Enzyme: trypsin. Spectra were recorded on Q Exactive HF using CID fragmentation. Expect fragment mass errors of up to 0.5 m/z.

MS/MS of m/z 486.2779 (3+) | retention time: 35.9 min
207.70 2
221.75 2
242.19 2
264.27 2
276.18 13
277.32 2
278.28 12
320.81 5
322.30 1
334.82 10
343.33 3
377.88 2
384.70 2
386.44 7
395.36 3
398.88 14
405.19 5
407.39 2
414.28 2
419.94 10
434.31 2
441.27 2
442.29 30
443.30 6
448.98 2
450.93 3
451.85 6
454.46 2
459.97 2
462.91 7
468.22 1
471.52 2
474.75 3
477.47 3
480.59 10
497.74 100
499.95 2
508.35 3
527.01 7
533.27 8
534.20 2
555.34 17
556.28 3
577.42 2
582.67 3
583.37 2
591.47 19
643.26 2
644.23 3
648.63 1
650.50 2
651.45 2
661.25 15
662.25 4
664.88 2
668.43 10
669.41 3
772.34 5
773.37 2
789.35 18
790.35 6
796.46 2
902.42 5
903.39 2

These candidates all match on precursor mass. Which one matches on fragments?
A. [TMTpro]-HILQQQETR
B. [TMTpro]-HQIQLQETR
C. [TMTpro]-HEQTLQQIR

[TMTpro]-HILQQQETR, labeled A. The b and y ions that match come to 20 for A, 9 for B and 4 for C.

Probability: 0.99
Peak assignments: b1 at 442.29; b7^2+ at 591.47; y6 at 789.35; b2 at 555.34; y5 at 661.25; b4^2+ at 398.88; y2 at 276.18; b2^2+ at 278.28; parent-18^3+ at 480.59; b3^2+ at 334.82; b3 at 668.43; y4 at 533.27; b5^2+ at 462.91; b6^2+ at 527.01; y7^2+ at 451.85; y6 13C at 790.35; b1 13C at 443.30; y6-17 at 772.34; y3 at 405.19; y7 at 902.42; y5 13C at 662.25; y8^2+ at 508.35; y6^2+ at 395.36; b2 13C at 556.28; b3 13C at 669.41; y5-18 at 643.26; b1^2+ at 221.75; b4 at 796.46; y4 13C at 534.20; y6-17 13C at 773.37; y7 13C at 903.39